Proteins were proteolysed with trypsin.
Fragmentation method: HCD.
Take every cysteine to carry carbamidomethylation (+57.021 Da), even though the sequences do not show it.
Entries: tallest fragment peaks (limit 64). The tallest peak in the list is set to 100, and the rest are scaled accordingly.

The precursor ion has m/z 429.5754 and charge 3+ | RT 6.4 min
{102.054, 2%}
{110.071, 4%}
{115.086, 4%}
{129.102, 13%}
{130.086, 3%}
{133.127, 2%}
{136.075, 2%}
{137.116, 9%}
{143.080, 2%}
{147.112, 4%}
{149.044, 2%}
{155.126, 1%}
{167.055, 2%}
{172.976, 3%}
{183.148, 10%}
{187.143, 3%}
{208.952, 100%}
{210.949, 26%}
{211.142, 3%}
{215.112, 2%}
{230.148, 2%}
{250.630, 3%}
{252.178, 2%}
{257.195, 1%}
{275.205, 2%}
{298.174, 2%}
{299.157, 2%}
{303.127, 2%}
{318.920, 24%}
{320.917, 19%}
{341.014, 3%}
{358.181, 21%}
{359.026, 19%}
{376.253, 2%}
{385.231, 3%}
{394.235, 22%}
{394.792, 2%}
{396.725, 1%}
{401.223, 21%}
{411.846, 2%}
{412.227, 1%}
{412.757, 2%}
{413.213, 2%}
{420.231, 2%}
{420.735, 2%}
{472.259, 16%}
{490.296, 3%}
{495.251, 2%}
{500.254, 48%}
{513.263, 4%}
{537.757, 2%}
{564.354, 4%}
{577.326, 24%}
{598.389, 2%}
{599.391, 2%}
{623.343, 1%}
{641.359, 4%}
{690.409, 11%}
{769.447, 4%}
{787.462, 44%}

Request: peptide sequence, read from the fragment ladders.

Precursor at m/z 429.5754 and 3+, hence neutral mass 1285.704 Da.

Series: y; read from: C-terminus; start: water plus a proton (19.018):
y1 147.112: +128.094 = K
y2 275.205: +128.093 = K
y3 376.253: +101.048 = T
y4 490.296: +114.043 = N
y5 577.326: +87.030 = S
y6 690.409: +113.083 = L/I
y7 787.462: +97.053 = P
From the last y ion up to MH+: 499.25 = a stretch of undetermined residues

The b ions, taken from the N-terminus, build up from a proton (1.007):
b? 358.181: +357.174 = a stretch of undetermined residues
b? 500.254: +142.073 = a mass that would fit A + A

Putting the steps together: <gap 357.174><gap 142.073>PLSNTKK. This is not a full sequence. Mass does not tell L from I, so L stands for either.

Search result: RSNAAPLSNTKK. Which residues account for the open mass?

- RSN: calculated 357.176, observed 357.174
- AA: calculated 142.074, observed 142.073
Peptide mass: 1285.710 Da (calculated).

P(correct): 0.99
Fragment assignments: 129.102: y1-H2O, 130.086: y1-NH3, 147.112: y1, 215.112: b4^2, 250.630: b5^2, 257.195: y2-H2O, 275.205: y2, 298.174: internal PLS, 299.157: b6^2, 303.127: internal SNT, 358.181: b3, 376.253: y3, 385.231: y7-H2O^2, 394.235: y7^2, 472.259: a5, 490.296: y4, 500.254: b5, 513.263: internal PLSNT, 577.326: y5, 641.359: internal PLSNTK, 690.409: y6, 769.447: y7-H2O, 787.462: y7